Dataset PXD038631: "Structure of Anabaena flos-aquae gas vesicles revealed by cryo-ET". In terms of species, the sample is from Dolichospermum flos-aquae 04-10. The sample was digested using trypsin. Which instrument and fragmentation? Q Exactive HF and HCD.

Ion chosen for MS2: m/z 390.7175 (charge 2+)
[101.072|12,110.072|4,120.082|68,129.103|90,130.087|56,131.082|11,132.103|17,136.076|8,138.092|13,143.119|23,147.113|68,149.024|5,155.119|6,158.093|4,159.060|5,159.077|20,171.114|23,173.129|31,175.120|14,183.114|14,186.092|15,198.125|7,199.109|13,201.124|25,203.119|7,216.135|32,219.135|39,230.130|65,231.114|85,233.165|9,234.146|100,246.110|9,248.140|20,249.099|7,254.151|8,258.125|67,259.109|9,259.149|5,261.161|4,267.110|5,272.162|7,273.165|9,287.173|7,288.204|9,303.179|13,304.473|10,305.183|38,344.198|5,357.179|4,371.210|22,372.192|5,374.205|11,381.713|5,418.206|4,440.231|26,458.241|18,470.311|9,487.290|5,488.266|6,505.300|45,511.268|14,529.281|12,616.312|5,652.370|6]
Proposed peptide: QFISASK (confident)
Mods: none; Calculated monoisotopic mass: 779.4178 Da; Error: +3.4 ppm; Matched intensity: 64%; Bonds covered: 5 of 6; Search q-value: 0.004; From protein: Serine protease 1 (PRSS1, P00760); Protein positions: 86-92; Observed mass: 779.420 Da; Specificity: one end was not made by the enzyme; Order not shown by the fragments: I3-S4
Interpreted peaks: {"a1": 101.07, "immonium F": 120.08, "y1-H2O": 129.10, "y1-NH3": 130.09, "internal SA-CO": 131.08, "y1": 147.11, "internal SA": 159.08, "internal IS-CO": 173.13, "internal IS-H2O": 183.11, "internal IS": 201.12, "y2-H2O": 216.14, "internal FI-CO": 233.17, "y2": 234.15, "internal SAS": 246.11, "a2": 248.14, "internal ISA-H2O": 254.15, "b2-H2O": 258.13, "b2-NH3": 259.11, "internal FI": 261.16, "internal ISA": 272.16, "y3-H2O": 287.17, "y3": 305.18, "b3-H2O": 371.21, "b3-NH3": 372.19, "y4-H2O": 374.21, "prec-H2O(2+)": 381.71, "b4-H2O": 458.24, "y5-H2O": 487.29, "y5": 505.30, "b5-H2O": 529.28, "b6-H2O": 616.31, "y6": 652.37}